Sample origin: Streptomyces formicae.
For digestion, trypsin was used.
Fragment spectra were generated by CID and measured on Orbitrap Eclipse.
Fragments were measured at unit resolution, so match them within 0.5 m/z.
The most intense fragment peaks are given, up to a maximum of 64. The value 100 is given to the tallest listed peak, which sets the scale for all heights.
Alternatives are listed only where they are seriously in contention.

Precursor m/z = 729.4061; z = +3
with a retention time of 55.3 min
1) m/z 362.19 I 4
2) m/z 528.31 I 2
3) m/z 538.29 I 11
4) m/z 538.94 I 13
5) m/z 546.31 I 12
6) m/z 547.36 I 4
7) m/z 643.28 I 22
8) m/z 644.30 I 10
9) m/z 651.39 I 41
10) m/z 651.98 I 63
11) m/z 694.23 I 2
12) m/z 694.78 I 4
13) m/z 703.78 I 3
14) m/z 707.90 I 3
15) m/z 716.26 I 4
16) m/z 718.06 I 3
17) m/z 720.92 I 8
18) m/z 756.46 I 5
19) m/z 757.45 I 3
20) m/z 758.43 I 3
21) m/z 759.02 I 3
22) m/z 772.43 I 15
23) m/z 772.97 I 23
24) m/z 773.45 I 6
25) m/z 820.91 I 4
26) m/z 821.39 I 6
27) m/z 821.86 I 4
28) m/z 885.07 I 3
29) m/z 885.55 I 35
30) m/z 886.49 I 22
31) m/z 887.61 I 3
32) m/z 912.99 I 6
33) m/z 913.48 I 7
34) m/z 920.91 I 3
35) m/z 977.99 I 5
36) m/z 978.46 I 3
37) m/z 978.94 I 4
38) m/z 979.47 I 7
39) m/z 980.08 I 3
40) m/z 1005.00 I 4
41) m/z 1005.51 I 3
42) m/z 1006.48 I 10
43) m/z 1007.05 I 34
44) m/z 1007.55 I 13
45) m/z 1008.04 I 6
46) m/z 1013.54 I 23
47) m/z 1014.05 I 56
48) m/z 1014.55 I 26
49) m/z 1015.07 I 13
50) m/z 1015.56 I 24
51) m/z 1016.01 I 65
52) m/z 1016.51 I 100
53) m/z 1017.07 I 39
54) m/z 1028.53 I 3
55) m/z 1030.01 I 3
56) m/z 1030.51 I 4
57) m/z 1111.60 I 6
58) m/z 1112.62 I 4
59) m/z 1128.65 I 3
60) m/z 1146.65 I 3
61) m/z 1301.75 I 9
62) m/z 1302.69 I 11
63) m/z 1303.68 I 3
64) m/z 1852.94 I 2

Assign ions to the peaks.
{"643.28": "y7", "538.29": "y8(2+)", "1301.75": "y10", "651.39": "y10(2+)", "913.48": "y15(2+)", "362.19": "b1", "756.46": "b5", "885.55": "b6", "1111.60": "b8", "885.07": "b12(2+)", "1007.05": "b15(2+)", "546.31": "y6 or b3", "772.43": "y12(2+) or b9(2+)", "644.30": "y7 13C", "757.45": "b5 13C", "886.49": "b6 13C", "1112.62": "b8 13C"}

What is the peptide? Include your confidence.
[TMTpro]-GPSPLEPEK[TMTpro]PGAAGDR
Assignment confidence: 99%

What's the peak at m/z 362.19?
m/z 362.19 is b1: the first residue (G), charge 1+.

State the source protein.
Forsythia cell detaching factor protein (KY5_6874c, A0A291QJY9), residues 9 to 24.

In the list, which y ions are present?
y7, y8, y10 and y15.

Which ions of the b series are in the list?
b1, b5, b6, b8, b12 and b15.